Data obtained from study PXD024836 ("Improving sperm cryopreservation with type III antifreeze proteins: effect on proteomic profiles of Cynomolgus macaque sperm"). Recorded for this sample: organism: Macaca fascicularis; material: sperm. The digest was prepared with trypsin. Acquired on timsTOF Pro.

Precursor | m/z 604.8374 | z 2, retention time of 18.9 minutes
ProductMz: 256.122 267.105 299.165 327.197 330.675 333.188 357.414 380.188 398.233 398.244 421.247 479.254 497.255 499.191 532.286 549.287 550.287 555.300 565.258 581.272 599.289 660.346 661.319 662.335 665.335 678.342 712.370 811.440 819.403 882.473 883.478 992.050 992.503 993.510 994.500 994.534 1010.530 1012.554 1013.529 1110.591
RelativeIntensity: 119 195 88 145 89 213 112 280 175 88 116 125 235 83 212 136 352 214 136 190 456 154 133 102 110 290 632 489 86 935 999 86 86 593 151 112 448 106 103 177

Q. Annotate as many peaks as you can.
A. 333.188 (y2) | 599.289 (y4) | 712.370 (y5) | 811.440 (y6) | 882.473 (y7) | 1010.530 (y8) | 555.300 (y9(2+)) | 327.197 (b3) | 398.233 (b4) | 581.272 (y4-H2O) | 992.503 (y8-H2O) | 993.510 (y8-NH3) | 497.255 (y8-NH3(2+)) | 267.105 (int(HE)) | 380.188 (int(IHE)) | 479.254 (int(VIHE)) | 883.478 (y7 M+1)

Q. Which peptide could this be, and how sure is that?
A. VVQAVIHEWK - 99%

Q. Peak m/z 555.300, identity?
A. m/z 555.300: y9(2+), the last 9 residues (VQAVIHEWK), charge 2+.

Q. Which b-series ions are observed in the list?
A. b3 and b4.

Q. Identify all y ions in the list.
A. y2, y4, y5, y6, y7, y8 and y9.